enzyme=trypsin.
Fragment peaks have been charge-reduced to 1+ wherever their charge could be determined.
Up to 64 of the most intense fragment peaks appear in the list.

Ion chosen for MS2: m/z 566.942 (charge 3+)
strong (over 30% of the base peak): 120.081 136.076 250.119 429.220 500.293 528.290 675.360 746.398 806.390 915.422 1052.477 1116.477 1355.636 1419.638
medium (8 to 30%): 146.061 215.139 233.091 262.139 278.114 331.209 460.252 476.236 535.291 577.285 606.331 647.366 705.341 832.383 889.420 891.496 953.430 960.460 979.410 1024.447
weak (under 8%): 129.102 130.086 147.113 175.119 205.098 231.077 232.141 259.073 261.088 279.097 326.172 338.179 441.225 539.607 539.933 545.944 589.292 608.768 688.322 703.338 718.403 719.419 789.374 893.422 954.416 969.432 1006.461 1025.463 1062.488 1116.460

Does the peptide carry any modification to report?
Yes, the peptide carries oxidation on M8.

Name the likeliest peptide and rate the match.
#1 RGTNVFAM[Oxidation]TQTDVDK (confidence 0.99)

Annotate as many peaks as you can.
528.29 = b5, 120.08 = imm. F, 746.40 = b7, 675.36 = b6, 429.22 = b4, 806.39 = y7, 500.29 = a5, 577.29 = y5, 960.46 = y9-CH4SO, 1024.45 = y9, 953.43 = y8, 705.34 = y6, 647.37 = a6, 476.24 = y4, 262.14 = y2, 889.42 = y8-CH4SO, 688.32 = y6-NH3, 147.11 = y1, 718.40 = a7, 129.10 = y1-H2O, 1006.46 = y9-H2O, 789.37 = y7-NH3, 130.09 = y1-NH3, 893.42 = b8, 338.18 = b6²⁺

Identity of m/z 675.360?
The peak at m/z 675.360 comes from b6, that is, the first 6 residues (RGTNVF), charge 1+.

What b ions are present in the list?
b4, b5, b6, b7 and b8.

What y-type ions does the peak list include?
y1, y2, y4, y5, y6, y7, y8 and y9.

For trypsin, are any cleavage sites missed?
1, on the C-terminal side of R1.